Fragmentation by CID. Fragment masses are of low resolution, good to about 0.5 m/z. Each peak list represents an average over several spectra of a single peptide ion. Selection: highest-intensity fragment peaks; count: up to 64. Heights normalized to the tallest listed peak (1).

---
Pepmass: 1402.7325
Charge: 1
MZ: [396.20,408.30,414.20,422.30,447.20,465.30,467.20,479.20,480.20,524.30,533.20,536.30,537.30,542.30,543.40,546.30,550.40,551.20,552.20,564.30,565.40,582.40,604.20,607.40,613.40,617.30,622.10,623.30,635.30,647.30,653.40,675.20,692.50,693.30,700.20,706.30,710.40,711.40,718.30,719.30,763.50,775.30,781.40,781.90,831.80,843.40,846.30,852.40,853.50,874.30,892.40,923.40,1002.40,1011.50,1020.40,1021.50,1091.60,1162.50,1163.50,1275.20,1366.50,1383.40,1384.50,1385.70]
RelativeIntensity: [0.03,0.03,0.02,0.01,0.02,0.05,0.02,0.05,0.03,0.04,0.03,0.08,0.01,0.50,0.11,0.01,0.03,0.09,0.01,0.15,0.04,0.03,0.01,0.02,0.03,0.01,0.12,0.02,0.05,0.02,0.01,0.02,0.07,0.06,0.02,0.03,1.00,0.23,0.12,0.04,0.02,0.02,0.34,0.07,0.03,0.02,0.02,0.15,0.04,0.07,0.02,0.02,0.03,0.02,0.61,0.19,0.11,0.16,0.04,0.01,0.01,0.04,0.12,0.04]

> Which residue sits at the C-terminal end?
Lysine, symbol K.

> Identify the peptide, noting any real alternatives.
1. Q[Gln->pyro-Glu]EAAPAAAPAPAAGVK (0.99)

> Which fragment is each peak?
524.30 = y6-H2O, 542.30 = y6, 543.40 = y6 isotope, 551.20 = b6, 552.20 = b6 isotope, 622.10 = b7, 710.40 = y8, 711.40 = y8 isotope, 781.40 = y9, 852.40 = y10, 853.50 = y10 isotope, 1020.40 = y12, 1021.50 = y12 isotope, 1091.60 = y13, 1162.50 = y14, 1163.50 = y14 isotope

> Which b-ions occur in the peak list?
b6 and b7.

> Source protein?
Dihydrolipoyllysine-residue acetyltransferase component of pyruvate dehydrogenase complex (aceF, P06959), residues 192 to 207.